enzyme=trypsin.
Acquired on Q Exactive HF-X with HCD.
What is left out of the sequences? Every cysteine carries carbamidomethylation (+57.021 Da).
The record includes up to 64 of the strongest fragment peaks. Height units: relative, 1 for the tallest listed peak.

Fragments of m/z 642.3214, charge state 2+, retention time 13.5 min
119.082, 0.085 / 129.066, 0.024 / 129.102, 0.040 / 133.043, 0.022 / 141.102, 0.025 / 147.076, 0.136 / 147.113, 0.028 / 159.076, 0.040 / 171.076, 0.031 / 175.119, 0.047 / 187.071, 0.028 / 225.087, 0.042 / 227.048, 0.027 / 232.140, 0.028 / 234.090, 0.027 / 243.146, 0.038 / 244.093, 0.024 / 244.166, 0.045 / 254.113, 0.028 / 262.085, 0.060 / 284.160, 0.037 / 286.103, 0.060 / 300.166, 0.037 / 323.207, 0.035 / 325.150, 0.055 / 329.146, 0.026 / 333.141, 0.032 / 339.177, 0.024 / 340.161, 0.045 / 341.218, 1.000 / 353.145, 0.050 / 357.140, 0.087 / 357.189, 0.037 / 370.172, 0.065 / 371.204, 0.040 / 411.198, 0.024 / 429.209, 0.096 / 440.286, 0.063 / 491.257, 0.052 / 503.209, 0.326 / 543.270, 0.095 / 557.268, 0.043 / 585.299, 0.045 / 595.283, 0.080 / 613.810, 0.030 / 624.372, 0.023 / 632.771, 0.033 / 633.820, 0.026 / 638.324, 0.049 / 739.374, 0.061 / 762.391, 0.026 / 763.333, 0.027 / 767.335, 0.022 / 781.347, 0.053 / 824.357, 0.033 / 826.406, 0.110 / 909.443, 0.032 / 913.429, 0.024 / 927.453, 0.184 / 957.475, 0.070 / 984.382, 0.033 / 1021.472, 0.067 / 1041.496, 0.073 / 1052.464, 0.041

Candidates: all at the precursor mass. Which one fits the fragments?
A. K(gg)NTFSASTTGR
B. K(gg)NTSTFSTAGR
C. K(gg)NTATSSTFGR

K(gg)NTSTFSTAGR, option B. b and y ions with a match: 6 for A, 9 for B and 6 for C.

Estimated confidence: 99%
Labelled peaks: y1 at 175.12, y2 at 232.14, b2-H2O at 339.18, b2-NH3 at 340.16, b2 at 357.19, y5 at 491.26, y6 at 638.32, y7 at 739.37, y8 at 826.41, y9-H2O at 909.44, y9 at 927.45, y10 at 1041.50